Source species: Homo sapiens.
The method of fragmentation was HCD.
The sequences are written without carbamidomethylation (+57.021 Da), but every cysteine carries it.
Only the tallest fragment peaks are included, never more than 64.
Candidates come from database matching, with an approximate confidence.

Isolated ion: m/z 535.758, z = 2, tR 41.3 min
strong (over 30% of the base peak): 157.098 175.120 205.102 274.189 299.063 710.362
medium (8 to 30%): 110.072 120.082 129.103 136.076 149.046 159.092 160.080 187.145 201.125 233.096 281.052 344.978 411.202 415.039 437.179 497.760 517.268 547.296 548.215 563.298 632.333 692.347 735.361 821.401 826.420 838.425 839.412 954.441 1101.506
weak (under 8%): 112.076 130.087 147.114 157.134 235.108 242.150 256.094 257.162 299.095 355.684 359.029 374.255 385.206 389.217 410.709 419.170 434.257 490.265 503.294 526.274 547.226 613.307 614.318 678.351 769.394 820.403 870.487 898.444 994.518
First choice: TMQPSHDVR (0.99)
PTMs: none | Molecular formula: C43H71N15O15S | Calculated monoisotopic mass: 1069.4975 Da | Explained intensity: 43% | From protein: 7-alpha-hydroxycholest-4-en-3-one 12-alpha-hydroxylase (CYP8B1, Q9UNU6) | Residues: 484-492 | Order not shown by the fragments: T1-M2
Peak annotations: 175.120 y1 +R, 274.189 y2 +V, 389.217 y3 +D, 526.274 y4 +H, 613.307 y5 +S, 710.362 y6 +P, 355.684 y6²⁺, 838.425 y7 +Q, 233.096 b2 +TM, 257.162 y2-NH3, 692.347 y6-H2O, 820.403 y7-H2O, 821.401 y7-NH3, 410.709 y7-H2O²⁺, 411.202 y7-NH3²⁺, 205.102 a2, 437.179 internal-PSHD, 110.072 Imm-H